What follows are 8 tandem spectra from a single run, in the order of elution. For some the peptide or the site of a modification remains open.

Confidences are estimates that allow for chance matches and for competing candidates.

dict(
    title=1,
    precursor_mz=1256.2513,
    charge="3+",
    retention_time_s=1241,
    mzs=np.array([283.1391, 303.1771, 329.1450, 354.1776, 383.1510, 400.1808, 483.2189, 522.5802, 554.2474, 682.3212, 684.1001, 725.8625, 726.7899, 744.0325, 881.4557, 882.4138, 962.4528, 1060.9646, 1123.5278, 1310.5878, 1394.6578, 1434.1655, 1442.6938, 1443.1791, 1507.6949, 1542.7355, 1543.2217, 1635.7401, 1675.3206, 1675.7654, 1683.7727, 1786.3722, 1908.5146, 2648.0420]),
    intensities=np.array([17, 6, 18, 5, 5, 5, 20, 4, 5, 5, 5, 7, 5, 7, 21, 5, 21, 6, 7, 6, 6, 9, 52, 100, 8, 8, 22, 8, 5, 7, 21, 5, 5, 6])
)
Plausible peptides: {"AQEAPGQAEPPAAAEVQGAGN(+0.98)ENEPREADKSHPEQR": "unlikely", "AQEAPGQAEPPAAAEVQGAGNEN(+0.98)EPREADKSHPEQR": "unlikely", "AQEAPGQAEPPAAAEVQGAGNENEPREADKSHPEQR picked at isotope +1": "unlikely", "AQEAPGQAEPPAAAEVQ(+0.98)GAGNENEPREADKSHPEQR": "unlikely"}
Observed mass: 3765.732 Da
Fragment ions, assuming the first: y2 +QR (303.18), y7 (881.46), y24++ (1310.59), y26++ +PA (1394.66), y27++ +P (1443.18), y29++ +AE (1543.22), y31++ +GQ (1635.74), b3 +AQE (329.15), b4 +A (400.18), b6 +PG (554.25), b7 +Q (682.32), b30++ (1507.69), y14-NH3 (1675.77), y27-H2O++ (1434.17), b4-NH3 (383.15), int. PGQ (283.14), int. APGQ (354.18), int. PGQAE (483.22)

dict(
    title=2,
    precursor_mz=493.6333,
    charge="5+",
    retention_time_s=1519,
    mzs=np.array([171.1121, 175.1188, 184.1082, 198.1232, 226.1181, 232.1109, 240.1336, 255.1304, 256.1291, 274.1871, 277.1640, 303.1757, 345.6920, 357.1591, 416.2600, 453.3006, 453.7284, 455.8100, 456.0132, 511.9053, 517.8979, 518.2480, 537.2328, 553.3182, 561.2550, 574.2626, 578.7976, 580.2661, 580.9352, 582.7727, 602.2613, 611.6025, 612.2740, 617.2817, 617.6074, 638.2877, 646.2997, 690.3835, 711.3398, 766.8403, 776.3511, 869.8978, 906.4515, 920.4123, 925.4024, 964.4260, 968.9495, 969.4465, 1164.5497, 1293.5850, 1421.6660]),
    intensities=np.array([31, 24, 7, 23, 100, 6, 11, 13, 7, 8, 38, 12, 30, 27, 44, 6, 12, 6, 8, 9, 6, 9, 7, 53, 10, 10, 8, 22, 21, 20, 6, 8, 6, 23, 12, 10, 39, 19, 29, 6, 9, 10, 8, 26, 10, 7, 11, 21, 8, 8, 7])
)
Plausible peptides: {"AVPQMPTGMEKEEESEHHLQR picked at isotope +1": "probable"}
Calculated mass: 2462.1318 Da; Intensity explained: 77%; Cleavages seen: 15 of 20; Observed mass: 2463.130 Da (M+1 peak); Residues whose order the peaks leave open: A1-V2, P3-M5, M9-E10, S15-E16
Fragment ions: y1 +R (175.12), y2 +Q (303.18), y3 +L (416.26), y4 +H (553.32), y4++ (277.16), y5 +H (690.38), y5++ (345.69), y7 +SE (906.45), y7++ (453.73), y8++ +E (518.25), y9 +E (1164.55), y9++ (582.77), y10 +E (1293.59), y11 +K (1421.67), y11++ (711.34), y13+++ +ME (561.26), y14++ +G (869.90), y14+++ (580.27), y15++ +T (920.41), y16++ +P (968.95), y16+++ (646.30), b2 +AV (171.11), y9-NH3++ (574.26), y10-H2O++ (638.29), int. PQ-CO (198.12), int. PQ (226.12), int. PTG (256.13), int. PQM (357.16), y16++ isotope (969.45)

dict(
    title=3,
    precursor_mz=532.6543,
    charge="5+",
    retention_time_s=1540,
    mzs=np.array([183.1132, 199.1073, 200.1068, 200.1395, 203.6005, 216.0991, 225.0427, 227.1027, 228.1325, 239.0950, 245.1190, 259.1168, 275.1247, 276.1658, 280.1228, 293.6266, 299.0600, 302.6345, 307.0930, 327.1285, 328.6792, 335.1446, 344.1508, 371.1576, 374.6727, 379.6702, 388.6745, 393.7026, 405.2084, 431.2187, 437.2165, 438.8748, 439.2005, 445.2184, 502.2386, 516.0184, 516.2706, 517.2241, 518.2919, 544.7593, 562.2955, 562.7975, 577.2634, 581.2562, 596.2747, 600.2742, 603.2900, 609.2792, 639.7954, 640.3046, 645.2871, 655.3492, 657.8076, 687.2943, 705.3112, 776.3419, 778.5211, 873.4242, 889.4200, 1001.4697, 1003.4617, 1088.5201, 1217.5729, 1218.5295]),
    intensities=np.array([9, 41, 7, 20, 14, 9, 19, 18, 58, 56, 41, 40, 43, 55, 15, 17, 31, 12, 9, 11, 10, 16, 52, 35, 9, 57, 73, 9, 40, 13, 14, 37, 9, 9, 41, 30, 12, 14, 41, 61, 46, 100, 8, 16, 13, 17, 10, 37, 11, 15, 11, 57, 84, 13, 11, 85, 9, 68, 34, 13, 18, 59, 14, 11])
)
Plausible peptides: {"HHNQSTAINLNNPESQSMHLETR picked at isotope +1": "probable"}
Calculated mass: 2657.2365 Da; Intensity explained: 70%; Cleavages seen: 17 of 22; Observed mass: 2658.235 Da (M+1 peak); Residues whose order the peaks leave open: N3-Q4, L10-N12, T22-R23
Fragment ions: y2 +TR (276.17), y3 +E (405.21), y4 +L (518.29), y5 +H (655.35), y6++ +M (393.70), y7 +S (873.42), y7++ (437.22), y8 +Q (1001.47), y9 +S (1088.52), y9++ (544.76), y10 +E (1217.57), y10++ (609.28), y11++ +P (657.81), y11+++ (438.87), b2 +HH (275.12), b4 +NQ (517.22), b4++ (259.12), b5++ +S (302.63), b6 +T (705.31), b7 +A (776.34), b7++ (388.67), b8 +I (889.42), b8++ (445.22), b9 +N (1003.46), b9++ (502.24), y10-H2O++ (600.27), b3-H2O (371.16), b5-H2O++ (293.63), b6-H2O (687.29), b6-H2O++ (344.15), b7-H2O++ (379.67), int. PE-CO (199.11), int. IN-CO (200.14), int. QS (216.10), int. PE (227.10), int. IN (228.13)

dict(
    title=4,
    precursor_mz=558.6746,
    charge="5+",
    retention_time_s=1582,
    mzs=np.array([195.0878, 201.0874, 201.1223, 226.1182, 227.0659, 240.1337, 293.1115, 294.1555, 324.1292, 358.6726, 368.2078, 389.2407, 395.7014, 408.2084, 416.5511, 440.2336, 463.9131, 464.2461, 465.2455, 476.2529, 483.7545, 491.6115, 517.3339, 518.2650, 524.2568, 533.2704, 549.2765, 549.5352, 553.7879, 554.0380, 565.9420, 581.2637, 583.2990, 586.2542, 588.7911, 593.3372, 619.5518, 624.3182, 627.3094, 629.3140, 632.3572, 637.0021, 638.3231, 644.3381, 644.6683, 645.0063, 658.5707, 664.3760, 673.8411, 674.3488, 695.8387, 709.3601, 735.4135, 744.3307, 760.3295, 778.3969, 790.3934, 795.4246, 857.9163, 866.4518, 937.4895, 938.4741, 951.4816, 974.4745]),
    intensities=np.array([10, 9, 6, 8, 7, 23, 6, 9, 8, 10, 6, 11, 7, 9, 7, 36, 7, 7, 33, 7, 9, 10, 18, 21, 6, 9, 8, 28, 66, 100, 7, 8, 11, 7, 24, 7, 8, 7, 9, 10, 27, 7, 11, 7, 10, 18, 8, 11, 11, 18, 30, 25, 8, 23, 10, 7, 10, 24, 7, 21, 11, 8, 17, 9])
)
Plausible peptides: {"SAVGHEYVAEVEKHSSQTDAAKGFGGK": "probable"}
Calculated mass: 2788.3416 Da; Mass error: -1.8 ppm; Intensity explained: 22%; Cleavages seen: 10 of 26; Observed mass: 2788.337 Da; Residues whose order the peaks leave open: S1-E6, V8-A9, E10-K13, S15-Q17, T18-D19, G23-K27
Fragment ions: y5 (465.25), y6 +K (593.34), y7 +A (664.38), y8 +A (735.41), y8++ (368.21), y10 +TD (951.48), y10++ (476.25), y13++ +SSQ (627.31), y14++ +H (695.84), y18++ (938.47), b6 (581.26), b7 +Y (744.33), b3-H2O (240.13), int. VGH (294.16), int. GHE (324.13)

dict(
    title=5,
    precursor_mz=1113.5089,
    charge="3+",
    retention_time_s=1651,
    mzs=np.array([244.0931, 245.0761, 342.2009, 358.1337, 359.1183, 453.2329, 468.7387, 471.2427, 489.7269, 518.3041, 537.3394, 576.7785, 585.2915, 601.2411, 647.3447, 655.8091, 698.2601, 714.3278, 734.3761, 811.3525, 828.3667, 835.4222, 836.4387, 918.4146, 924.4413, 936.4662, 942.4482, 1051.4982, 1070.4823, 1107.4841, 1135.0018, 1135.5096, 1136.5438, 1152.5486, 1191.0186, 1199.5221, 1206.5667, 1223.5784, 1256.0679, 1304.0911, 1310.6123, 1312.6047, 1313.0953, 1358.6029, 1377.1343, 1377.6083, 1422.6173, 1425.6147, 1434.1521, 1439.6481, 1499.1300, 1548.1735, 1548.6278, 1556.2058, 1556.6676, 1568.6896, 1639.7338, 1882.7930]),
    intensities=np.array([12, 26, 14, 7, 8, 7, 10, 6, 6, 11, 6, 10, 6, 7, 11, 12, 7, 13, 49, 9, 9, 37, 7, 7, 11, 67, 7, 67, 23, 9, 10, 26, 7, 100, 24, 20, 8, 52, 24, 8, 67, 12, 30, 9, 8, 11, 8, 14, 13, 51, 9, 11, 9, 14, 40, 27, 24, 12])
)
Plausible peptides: {"LLDENENLQEKEGGEAEESATDTTSETNKR picked at isotope +1": "likely", "LLDENENLQ(+0.98)EKEGGEAEESATDTTSETNKR": "unlikely"}
Observed mass: 3337.505 Da (M+1 peak)
Fragment ions, assuming the first: y4 (518.30), y5 +E (647.34), y6 +S (734.38), y7 +T (835.42), y8 +T (936.47), y8++ (468.74), y9 +D (1051.50), y10 +T (1152.55), y10++ (576.78), y11 +A (1223.58), y12 +S (1310.61), y12++ (655.81), y13 +E (1439.65), y14 +E (1568.69), y15 +A (1639.73), y18 +GGE (1882.79), y20++ +KE (1070.48), y21++ +E (1135.00), y24++ +NLQ (1312.60), y25++ +E (1377.13), y26++ +N (1434.15), b3 +LLD (342.20), b4 +E (471.24), b5 +N (585.29), b6 +E (714.33), b7 +N (828.37), y10-NH3 (1135.51), y11-NH3 (1206.57), y13-NH3 (1422.62), y24-NH3++ (1304.09), y26-NH3++ (1425.61), b4-H2O (453.23), b7-NH3 (811.35), precursor-NH3+++ (1107.48), int. EN (244.09), int. DE (245.08), int. NEN (358.13), int. DEN (359.12), y24++ isotope (1313.10)

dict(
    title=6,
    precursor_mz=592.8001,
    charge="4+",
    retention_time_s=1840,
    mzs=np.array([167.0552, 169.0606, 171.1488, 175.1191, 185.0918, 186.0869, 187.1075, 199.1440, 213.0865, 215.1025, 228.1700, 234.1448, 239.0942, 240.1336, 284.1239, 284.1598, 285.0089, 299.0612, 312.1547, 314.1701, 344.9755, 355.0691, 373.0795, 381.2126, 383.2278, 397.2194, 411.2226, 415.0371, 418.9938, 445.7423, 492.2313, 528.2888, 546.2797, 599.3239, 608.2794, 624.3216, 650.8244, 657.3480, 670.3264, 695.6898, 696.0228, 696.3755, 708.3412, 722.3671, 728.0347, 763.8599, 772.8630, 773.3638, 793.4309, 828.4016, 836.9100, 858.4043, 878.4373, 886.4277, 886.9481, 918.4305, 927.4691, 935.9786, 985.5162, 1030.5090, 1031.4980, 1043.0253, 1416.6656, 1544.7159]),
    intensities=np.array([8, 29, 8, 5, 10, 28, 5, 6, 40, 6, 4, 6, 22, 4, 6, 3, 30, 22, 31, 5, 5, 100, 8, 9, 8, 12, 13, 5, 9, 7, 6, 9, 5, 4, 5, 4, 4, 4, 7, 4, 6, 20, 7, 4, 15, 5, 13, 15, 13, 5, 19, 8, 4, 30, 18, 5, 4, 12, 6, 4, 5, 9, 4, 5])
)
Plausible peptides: {"GQPDVVVKEDEEYKRVDFSK picked at isotope +1": "probable"}
Calculated mass: 2366.1754 Da; Intensity explained: 39%; Cleavages seen: 11 of 19; Observed mass: 2367.171 Da (M+1 peak); Residues whose order the peaks leave open: G1-Q2, E11-R15, V16-D17, S19-K20
Fragment ions: y2 +SK (234.14), y3 +F (381.21), y10++ (650.82), y11++ +D (708.34), y12 +E (1544.72), y12++ (772.86), y13++ +K (836.91), y15++ +VV (935.98), y15+++ (624.32), y16++ +V (985.52), y16+++ (657.35), y17++ +D (1043.03), y17+++ (695.69), y18+++ +P (728.03), y18++++ (546.28), b2 +GQ (186.09), b15++ (886.95), y12-H2O++ (763.86), y13-NH3++ (828.40), b2-NH3 (169.06), b15-NH3++ (878.44), b16-H2O++ (927.47), int. PDV (312.15), int. DVV (314.17), int. PDVV (411.22), y17+++ isotope (696.02), y12++ isotope (773.36)

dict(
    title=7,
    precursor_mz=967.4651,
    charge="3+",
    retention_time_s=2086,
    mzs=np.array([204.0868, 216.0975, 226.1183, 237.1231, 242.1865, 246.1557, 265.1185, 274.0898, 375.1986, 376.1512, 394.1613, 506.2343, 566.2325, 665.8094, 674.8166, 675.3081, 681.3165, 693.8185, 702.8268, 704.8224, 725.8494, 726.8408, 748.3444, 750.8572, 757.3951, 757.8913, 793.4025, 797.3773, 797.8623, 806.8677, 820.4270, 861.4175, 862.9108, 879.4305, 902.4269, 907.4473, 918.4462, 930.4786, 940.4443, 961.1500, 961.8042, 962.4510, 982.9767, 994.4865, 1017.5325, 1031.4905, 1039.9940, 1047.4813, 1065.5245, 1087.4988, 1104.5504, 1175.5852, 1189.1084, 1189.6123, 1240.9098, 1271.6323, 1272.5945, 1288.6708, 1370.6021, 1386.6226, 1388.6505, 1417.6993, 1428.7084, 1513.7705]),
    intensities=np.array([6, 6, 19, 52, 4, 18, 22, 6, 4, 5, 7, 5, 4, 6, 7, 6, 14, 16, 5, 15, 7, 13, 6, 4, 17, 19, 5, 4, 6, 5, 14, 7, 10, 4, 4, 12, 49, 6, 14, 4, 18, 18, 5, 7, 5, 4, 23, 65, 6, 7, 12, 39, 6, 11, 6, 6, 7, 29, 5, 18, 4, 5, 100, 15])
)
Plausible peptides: {"TYEEGLKHEANNPQ(+0.98)LKEGLQNMEAR": "possible", "TYEEGLKHEANNPQLKEGLQNMEAR picked at isotope +1": "possible"}
The 1 Da shift has two readings: isotope or deamidation.
Observed mass: 2899.373 Da
Fragment ions, assuming the first: y2 +AR (246.16), y3 +E (375.20), y4 +M (506.23), y6 +QN (748.34), y7 +L (861.42), y8 +G (918.45), y9 +E (1047.48), y10 +K (1175.59), y11 +L (1288.67), y12 +Q(+0.98) (1417.70), y13++ +P (757.89), y16++ +ANN (907.45), y19++ +KHE (1104.55), y21++ +GL (1189.61), y23+++ +EE (879.43), b2 +TY (265.12), b3 +E (394.16), b9 (1087.50), b11 +AN (1272.59), b12 +N (1386.62), b12++ (693.82), b14++ +PQ(+0.98) (806.87), y11-NH3 (1271.63), y15-H2O++ (862.91), y18-H2O++ (1031.49), b3-H2O (376.15), b6-H2O (675.31), b8-H2O (940.44), b14-H2O++ (797.86), b17-H2O++ (982.98), a2 (237.12), precursor-NH3+++ (961.80), int. LK (242.19)

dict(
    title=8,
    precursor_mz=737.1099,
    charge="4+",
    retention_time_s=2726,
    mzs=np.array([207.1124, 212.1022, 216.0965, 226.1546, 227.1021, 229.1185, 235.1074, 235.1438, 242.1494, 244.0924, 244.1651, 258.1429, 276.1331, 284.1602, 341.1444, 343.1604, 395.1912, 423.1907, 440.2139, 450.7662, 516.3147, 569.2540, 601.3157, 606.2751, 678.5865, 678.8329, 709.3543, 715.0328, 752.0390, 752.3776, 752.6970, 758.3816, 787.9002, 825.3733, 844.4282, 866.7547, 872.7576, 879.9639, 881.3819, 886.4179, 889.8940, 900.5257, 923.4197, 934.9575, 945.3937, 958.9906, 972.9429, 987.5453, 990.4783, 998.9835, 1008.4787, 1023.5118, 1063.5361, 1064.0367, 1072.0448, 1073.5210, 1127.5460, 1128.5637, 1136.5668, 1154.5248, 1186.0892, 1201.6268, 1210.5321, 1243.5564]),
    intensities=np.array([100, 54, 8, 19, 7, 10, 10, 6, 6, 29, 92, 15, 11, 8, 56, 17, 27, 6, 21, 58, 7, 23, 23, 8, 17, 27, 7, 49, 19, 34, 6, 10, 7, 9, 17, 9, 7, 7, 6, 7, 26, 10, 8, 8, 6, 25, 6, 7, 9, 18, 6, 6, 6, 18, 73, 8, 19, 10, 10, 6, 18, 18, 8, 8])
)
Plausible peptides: {"SFPNEVEPEGTGKEKDWDLRDQLQK": "probable"}
Calculated mass: 2944.4203 Da; Mass error: -3.3 ppm; Intensity explained: 52%; Cleavages seen: 10 of 24; Observed mass: 2944.410 Da; Residues whose order the peaks leave open: S1-F2, P3-E5, G10-T11, G12-D16, W17-D18, L19-D21, Q22-K25
Fragment ions: y4 (516.31), y7 +LRD (900.53), y7++ (450.77), y9 +WD (1201.63), y9++ (601.32), y14++ (879.96), y16++ +GT (958.99), y17++ +E (1023.51), y18++ +P (1072.04), y18+++ (715.03), y19++ +E (1136.57), y20++ +V (1186.09), y23++++ +PNE (678.59), b2 +SF (235.11), y2-NH3 (258.14), y18-NH3++ (1063.54), y19-H2O++ (1127.55), a2 (207.11), int. GTG (216.10), int. PNE (341.14), int. NEV (343.16), int. PNEV (440.21), int. PNEVE (569.25), y23++++ isotope (678.83)

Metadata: The sample material stems from Homo sapiens. Sample conditions: clinical group: rheumatoid arthritis; material: CD4+ T cells; treatment: tocilizumab; time: 4 months; method: LC-MS/MS Q Exactive. The proteins had been digested by trypsin. Peptide fragmentation: HCD.